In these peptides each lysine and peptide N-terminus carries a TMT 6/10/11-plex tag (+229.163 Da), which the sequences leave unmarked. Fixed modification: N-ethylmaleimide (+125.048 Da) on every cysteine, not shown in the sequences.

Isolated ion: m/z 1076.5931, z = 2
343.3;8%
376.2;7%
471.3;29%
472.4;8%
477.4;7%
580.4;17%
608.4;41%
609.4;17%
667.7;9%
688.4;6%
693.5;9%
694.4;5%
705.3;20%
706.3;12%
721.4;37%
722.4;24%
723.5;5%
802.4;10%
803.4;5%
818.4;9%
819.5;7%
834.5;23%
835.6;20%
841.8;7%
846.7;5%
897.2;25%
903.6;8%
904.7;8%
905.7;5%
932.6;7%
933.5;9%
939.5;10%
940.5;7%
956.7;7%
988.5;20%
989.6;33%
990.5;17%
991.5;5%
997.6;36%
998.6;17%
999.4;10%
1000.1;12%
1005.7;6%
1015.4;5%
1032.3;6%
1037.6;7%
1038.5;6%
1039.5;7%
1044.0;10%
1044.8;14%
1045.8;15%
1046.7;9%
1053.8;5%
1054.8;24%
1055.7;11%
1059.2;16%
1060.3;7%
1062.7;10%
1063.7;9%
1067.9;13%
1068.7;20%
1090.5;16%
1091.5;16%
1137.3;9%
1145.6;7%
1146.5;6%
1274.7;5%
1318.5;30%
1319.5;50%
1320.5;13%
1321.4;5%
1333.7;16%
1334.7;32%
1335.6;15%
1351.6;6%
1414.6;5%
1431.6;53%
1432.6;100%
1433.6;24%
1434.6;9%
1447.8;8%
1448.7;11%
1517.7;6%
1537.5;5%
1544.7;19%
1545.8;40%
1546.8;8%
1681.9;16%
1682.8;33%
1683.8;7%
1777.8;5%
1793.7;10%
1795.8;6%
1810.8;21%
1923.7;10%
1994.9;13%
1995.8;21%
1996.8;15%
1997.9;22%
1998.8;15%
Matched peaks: {"y_1+": 376.2, "y_2+": 477.4, "y_3+": 705.3, "y_4+": 818.4, "y_5+": 932.6, "y_6+": 989.6, "y_7+": 1090.5, "y_8+": 1318.5, "y_9+": 1431.6, "y_10+": 1544.7, "y_11+": 1681.9, "b_1+": 343.3, "b_2+": 471.3, "b_3+": 608.4, "b_4+": 721.4, "b_5+": 834.5, "b_6+": 1062.7, "b_9+": 1334.7, "b_10+": 1447.8, "y_3-NH3+": 688.4, "y_9-NH3+": 1414.6, "b_7-H2O+": 1145.6, "a_3+": 580.4, "a_4+": 693.5, "b_2+ M+1": 472.4, "b_3+ M+1": 609.4, "y_3+ M+1": 706.3, "y_6+ M+1": 990.5, "b_9+ M+1": 1335.6}
Shortlist:
1) IQHILCTGNLCTK (prob. 99%)
Error: +6.1 ppm; Bond coverage: 12 of 12; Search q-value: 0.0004; Protein: Vacuolar protein sorting-associated protein 29 (Vps29, Q9QZ88); Protein's organism: Mus musculus; Residues the ladder does not order: none

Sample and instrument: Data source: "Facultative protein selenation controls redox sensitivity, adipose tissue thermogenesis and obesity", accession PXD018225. Source organism: Mus musculus. Proteins were digested with trypsin. Fragmentation: CID; instrument: LTQ Orbitrap Velos. Expect fragment mass errors of up to 0.5 m/z.